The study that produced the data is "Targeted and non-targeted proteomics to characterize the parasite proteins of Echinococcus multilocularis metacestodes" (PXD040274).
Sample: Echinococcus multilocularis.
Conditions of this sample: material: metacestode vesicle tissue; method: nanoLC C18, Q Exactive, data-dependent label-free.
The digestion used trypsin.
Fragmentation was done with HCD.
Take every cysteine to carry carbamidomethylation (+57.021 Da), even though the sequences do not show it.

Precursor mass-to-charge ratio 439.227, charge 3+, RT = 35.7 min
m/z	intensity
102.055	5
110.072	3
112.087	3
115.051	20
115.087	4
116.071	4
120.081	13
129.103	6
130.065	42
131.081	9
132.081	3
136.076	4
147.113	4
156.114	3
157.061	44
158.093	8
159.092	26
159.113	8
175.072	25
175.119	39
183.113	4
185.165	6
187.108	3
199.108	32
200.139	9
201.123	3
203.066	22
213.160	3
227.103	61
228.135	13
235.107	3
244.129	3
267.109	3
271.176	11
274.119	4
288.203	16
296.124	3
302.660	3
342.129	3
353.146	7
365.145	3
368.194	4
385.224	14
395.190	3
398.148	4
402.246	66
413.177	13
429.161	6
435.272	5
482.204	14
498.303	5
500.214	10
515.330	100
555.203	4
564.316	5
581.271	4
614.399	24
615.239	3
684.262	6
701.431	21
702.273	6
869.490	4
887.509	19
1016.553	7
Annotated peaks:
175.119: y1
288.203: y2
402.246: y3
515.330: y4
614.399: y5
701.431: y6
887.509: y7
1016.553: y8
203.066: b2
429.161: b4
615.239: b5
702.273: b6
158.093: y1-NH3
271.176: y2-NH3
385.224: y3-NH3
498.303: y4-NH3
684.262: b6-H2O
175.072: a2
159.113: internal SV-CO
185.165: internal VI-CO
187.108: internal SV
199.108: internal PE-CO
200.139: internal IN-CO
213.160: internal VI
227.103: internal PE
228.135: internal IN
274.119: internal WS
342.129: internal DPE
500.214: internal PEWS
102.055: immonium E
112.087: immonium R-NH3
159.092: immonium W
Best hit: SDPEWSVINLR, probability 99%
Mods: none
Share of listed intensity explained: 70%
Bonds covered: 9 of 10
Taxon: Echinococcus multilocularis
Neutral mass: 1314.659 Da